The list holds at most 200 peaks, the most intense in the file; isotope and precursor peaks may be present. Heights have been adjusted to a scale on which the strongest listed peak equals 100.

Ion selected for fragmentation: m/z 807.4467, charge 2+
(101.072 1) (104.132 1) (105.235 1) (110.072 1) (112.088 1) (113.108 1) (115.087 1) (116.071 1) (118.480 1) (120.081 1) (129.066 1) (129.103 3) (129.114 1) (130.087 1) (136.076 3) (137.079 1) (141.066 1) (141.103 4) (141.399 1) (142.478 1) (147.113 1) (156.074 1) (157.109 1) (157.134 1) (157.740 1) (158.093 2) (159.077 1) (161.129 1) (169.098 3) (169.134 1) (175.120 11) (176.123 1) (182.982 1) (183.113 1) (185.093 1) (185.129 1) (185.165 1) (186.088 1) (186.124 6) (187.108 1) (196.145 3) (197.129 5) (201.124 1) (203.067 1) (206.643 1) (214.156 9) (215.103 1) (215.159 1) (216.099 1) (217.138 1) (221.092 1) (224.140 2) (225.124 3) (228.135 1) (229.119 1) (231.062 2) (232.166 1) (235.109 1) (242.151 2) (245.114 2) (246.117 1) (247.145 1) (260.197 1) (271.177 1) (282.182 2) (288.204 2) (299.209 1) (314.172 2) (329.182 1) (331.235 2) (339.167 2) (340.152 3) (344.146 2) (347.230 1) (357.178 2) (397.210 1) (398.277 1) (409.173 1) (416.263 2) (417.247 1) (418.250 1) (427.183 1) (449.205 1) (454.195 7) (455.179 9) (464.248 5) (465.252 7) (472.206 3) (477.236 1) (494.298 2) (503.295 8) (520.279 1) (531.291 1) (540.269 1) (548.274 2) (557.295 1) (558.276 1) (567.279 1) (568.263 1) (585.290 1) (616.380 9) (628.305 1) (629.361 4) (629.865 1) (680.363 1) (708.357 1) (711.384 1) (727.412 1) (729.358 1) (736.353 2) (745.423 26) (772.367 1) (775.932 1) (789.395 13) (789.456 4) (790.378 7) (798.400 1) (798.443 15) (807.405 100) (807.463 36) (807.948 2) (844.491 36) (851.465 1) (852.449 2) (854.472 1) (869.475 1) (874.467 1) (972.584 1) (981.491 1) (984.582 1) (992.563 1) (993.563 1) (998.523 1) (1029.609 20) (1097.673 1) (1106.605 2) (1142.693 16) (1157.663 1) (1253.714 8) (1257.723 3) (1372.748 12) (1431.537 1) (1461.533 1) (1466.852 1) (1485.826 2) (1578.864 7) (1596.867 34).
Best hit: QLDDLK[+57.0215]VELSQLR
Confidence in the match: strong, 90%
Chemical formula: C69H120N20O24
Theoretical neutral mass: 1612.8784 Da
Precursor error: +0.3 ppm
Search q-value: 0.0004
Organism: Mus musculus
Order taken from the database: none
Identified fragments: 175.120 [y1 +R], 288.204 [y2 +L], 416.263 [y3 +Q], 503.295 [y4 +S], 616.380 [y5 +L], 745.423 [y6 +E], 844.491 [y7 +V], 1029.609 [y8 +K[+57.0215]], 1142.693 [y9 +L], 1257.723 [y10 +D], 629.361 [y10^2+], 1372.748 [y11 +D], 1485.826 [y12 +L], 242.151 [b2 +QL], 357.178 [b3 +D], 472.206 [b4 +D], 585.290 [b5 +L], 869.475 [b7 +K[+57.0215]V], 998.523 [b8 +E], 157.109 [y1-H2O], 158.093 [y1-NH3], 271.177 [y2-NH3], 727.412 [y6-H2O], 224.140 [b2-H2O], 225.124 [b2-NH3], 339.167 [b3-H2O], 340.152 [b3-NH3], 454.195 [b4-H2O], 455.179 [b4-NH3], 567.279 [b5-H2O], 568.263 [b5-NH3], 851.465 [b7-H2O], 852.449 [b7-NH3], 981.491 [b8-NH3], 711.384 [b12-H2O^2+], 101.072 [a1], 214.156 [a2], 329.182 [a3], 557.295 [a5], 798.443 [precursor-H2O^2+], 183.113 [int LS-H2O], 201.124 [int LS], 203.067 [int DD-CO], 216.099 [int SQ], 229.119 [int LD], 231.062 [int DD], 299.209 [int LK[+57.0215]], 344.146 [int LDD], 398.277 [int LK[+57.0215]V], 112.088 [R-NH3 immonium], 129.114 [R immonium], 176.123 [y1 13C], 215.159 [a2 13C], 629.865 [y10^2+ 13C]

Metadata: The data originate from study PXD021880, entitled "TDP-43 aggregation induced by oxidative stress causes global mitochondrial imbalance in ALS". Derived from Mus musculus. Proteolytic enzyme: trypsin. Run on Q Exactive HF. The peak lists were processed by MaxQuant, which moves fragments of known charge to their 1+ m/z.